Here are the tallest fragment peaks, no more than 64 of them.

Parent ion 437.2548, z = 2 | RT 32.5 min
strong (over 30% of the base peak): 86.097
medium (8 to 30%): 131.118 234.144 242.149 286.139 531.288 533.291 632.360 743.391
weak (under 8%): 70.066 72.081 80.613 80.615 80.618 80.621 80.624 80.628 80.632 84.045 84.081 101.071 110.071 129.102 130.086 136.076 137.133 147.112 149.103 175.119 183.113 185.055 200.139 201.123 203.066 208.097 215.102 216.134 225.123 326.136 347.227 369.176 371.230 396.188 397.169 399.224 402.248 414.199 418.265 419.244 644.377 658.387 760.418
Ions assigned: y1 +K (147.11); y2 +S (234.14); y3 +I (347.23); y4 +A (418.27); y5 +D (533.29); y6 +V (632.36); y7 +Q (760.42); b2 +IQ (242.15); y1-H2O (129.10); y1-NH3 (130.09); y2-H2O (216.13); y4-NH3 2+ (201.12); y7-NH3 (743.39); b2-NH3 (225.12); int(VD) (215.10); int(VDA) (286.14); int(VDAI) (399.22); int(QVDA) (414.20); V immonium (72.08); Q-NH3 immonium (84.05); K-NH3 immonium (84.08); L/I immonium (86.10); Q immonium (101.07)
Call: IQVDAISK
Match confidence: 99%
Elemental formula: C38H68N10O13
Calculated mass: 872.4967 Da
Backbone bonds with an ion: 7 of 7
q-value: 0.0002
Protein's organism: Schistosoma mansoni

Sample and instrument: Sample source (organism): Schistosoma mansoni. Conditions of this sample: material: esophageal fragment of adult worm; time: adult, 45 days after mouse infection. Protease used: trypsin. Source instrument: Q Exactive HF.